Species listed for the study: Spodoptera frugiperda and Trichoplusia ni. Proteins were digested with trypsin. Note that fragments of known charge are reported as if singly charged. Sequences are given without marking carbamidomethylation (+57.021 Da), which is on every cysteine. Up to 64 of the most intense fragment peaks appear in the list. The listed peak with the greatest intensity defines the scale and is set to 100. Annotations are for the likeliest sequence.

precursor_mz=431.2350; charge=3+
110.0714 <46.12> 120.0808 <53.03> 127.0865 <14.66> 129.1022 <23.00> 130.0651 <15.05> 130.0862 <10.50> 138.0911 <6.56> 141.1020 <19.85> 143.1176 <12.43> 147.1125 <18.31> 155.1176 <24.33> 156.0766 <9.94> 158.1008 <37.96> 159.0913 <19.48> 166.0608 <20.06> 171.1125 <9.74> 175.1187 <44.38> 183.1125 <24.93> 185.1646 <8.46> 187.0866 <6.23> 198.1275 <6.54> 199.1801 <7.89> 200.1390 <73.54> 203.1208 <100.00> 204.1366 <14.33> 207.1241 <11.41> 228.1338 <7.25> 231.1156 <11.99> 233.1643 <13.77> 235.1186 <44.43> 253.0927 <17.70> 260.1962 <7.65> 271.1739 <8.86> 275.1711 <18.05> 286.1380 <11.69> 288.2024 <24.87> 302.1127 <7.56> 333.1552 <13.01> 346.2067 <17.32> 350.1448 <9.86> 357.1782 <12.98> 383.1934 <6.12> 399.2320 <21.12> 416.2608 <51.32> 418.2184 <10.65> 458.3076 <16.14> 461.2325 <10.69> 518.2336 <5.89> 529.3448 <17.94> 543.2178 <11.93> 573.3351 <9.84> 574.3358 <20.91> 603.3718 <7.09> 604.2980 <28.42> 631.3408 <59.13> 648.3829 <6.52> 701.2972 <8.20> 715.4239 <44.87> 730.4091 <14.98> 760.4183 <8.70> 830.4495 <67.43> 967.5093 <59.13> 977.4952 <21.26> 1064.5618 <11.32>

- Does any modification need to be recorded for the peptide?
  None to report.

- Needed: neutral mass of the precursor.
  Evaluating 3 × (m/z − 1.00728) gives 1290.683 Da.

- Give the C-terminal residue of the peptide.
  R (arginine).

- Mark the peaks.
  y1 +R (175.1187), y2 +L (288.2024), y3 +Q (416.2608), y4 +L (529.3448), y5 +W (715.4239), y6 +D (830.4495), y7 +H (967.5093), y8 +P (1064.5618), b2 +NL (228.1338), y2-NH3 (271.1739), y3-NH3 (399.2320), a2 (200.1390), int. PHD (350.1448), imm. H (110.0714), imm. W (159.0913)

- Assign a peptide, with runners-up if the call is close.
  NLPHDWLQLR [confident]

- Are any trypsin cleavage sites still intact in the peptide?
  Zero missed sites.